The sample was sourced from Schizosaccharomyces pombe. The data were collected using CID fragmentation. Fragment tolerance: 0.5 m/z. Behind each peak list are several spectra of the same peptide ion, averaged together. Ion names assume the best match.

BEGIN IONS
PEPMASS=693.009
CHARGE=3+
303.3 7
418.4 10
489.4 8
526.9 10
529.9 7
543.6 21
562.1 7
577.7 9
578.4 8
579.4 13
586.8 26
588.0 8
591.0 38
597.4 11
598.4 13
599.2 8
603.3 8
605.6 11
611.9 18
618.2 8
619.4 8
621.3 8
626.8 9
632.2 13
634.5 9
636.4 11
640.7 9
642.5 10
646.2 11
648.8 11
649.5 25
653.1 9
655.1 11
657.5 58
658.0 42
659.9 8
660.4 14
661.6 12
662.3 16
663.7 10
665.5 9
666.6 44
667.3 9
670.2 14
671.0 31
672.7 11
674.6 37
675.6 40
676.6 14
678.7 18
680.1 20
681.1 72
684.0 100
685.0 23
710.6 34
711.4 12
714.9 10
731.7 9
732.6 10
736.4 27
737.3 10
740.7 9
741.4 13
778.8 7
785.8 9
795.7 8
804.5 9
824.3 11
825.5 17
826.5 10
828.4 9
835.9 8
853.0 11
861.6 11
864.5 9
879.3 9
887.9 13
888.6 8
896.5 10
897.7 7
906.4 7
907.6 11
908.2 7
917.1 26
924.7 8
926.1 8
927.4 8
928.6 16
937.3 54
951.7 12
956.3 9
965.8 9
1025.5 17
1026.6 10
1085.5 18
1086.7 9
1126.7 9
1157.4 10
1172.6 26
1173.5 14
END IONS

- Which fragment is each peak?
  y3+ = 303.3 | y4+ = 418.4 | y5+ = 489.4 | y6+ = 649.5 | y7+ = 736.4 | y8+ = 864.5 | y10++ = 526.9 | y11++ = 591.0 | y12++ = 626.8 | y13++ = 684.0 | y17++ = 926.1 | b5+ = 597.4 | b6+ = 710.6 | b7+ = 825.5 | b8+ = 896.5 | b9+ = 1025.5 | b10+ = 1126.7 | b13++ = 714.9 | b16++ = 887.9 | b17++ = 937.3 | b5-H2O+ = 579.4 | b6+ isotope = 711.4 | y7+ isotope = 737.3 | b7+ isotope = 826.5 | b9+ isotope = 1026.6

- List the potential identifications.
  #1 LLQELLDAETSQSC(cam)ADVGK (confidence 0.99)

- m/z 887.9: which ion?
  The peak at m/z 887.9 is assigned to b16++, which represents the first 16 residues (LLQELLDAETSQSCAD), charge 2+.

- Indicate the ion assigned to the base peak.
  Ion: y13++. m/z: 684.0. Corresponds to the last 13 residues (DAETSQSCADVGK), charge 2+.

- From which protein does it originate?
  mRNA export factor elf1 (elf1, O14134), residues 18 to 36.